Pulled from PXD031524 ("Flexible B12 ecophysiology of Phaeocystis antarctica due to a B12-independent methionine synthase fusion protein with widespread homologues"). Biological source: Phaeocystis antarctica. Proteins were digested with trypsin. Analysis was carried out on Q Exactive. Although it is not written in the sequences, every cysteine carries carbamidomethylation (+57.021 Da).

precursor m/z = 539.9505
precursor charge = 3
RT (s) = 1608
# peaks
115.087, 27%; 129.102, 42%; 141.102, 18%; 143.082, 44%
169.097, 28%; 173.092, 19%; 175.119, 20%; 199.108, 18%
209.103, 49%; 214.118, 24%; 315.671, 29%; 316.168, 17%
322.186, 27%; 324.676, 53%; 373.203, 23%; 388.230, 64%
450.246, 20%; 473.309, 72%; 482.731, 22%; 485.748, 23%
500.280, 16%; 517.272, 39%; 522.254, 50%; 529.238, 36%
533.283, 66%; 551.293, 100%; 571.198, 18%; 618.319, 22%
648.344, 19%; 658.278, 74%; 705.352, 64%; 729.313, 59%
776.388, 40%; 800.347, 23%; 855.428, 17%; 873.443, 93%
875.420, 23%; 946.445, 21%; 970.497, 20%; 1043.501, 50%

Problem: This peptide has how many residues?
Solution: 16 residues long.

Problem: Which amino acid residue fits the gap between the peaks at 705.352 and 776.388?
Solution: It works out to 71.036, which fits alanine (A) (residue mass 71.037).

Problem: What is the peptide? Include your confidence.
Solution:
1. AHLQTPPPASTEGVGR, 99%

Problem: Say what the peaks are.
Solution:
175.12	y_1+
388.23	y_4+
517.27	y_5+
618.32	y_6+
705.35	y_7+
776.39	y_8+
873.44	y_9+
970.50	y_10+
485.75	y_10++
209.10	b_2+
322.19	b_3+
450.25	b_4+
551.29	b_5+
648.34	b_6+
324.68	b_6++
373.20	b_7++
855.43	y_9-H2O+
533.28	b_5-H2O+
315.67	b_6-H2O++
141.10	int PA-CO
169.10	int PA
199.11	int TP
214.12	int GVG

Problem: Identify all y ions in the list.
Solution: y1, y4, y5, y6, y7, y8, y9 and y10.